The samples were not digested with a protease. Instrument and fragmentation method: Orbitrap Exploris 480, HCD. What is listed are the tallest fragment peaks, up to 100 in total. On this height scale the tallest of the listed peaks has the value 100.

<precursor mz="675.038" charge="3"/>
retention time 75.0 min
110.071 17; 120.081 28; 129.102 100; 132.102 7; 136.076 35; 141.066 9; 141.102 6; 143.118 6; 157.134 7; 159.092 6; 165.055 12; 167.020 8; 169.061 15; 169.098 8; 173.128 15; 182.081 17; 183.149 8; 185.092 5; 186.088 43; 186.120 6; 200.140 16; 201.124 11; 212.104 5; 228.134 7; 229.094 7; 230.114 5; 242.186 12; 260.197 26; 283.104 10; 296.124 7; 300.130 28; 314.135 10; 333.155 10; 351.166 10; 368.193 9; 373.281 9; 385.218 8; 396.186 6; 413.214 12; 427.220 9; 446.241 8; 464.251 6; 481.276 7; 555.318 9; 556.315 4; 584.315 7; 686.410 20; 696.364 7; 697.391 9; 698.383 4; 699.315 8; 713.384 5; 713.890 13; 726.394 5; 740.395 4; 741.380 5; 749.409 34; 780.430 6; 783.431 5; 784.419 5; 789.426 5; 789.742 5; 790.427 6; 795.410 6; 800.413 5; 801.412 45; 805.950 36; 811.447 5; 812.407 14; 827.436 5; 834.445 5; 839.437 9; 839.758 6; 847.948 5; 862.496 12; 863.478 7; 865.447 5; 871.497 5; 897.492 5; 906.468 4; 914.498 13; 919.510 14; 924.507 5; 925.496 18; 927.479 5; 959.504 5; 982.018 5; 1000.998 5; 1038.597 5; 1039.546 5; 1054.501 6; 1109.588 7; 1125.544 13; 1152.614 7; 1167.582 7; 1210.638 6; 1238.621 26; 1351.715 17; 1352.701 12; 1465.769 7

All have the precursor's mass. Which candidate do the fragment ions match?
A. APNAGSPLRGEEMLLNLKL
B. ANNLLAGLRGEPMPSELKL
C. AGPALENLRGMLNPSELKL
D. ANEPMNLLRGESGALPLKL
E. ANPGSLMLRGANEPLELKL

ANNLLAGLRGEPMPSELKL, option B. Per candidate, the matched b and y ions number 4 for A, 13 for B, 4 for C, 6 for D and 5 for E.

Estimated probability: 99%
Marked peaks: y(1) at 132.102; b(2)-NH3 at 169.061; b(2) at 186.088; y(2)-H2O at 242.186; y(2) at 260.197; b(3)-NH3 at 283.104; internal PSE-H2O at 296.124; b(3) at 300.130; internal PSE at 314.135; y(3) at 373.281; a(4) at 385.218; b(4)-NH3 at 396.186; b(4) at 413.214; internal PSEL at 427.220; y(6) at 686.410; y(13)++ at 713.890; y(14)++ at 749.409; y(15)++ at 805.950; y(16)++ at 862.496; y(8) at 914.498; y(17)++ at 919.510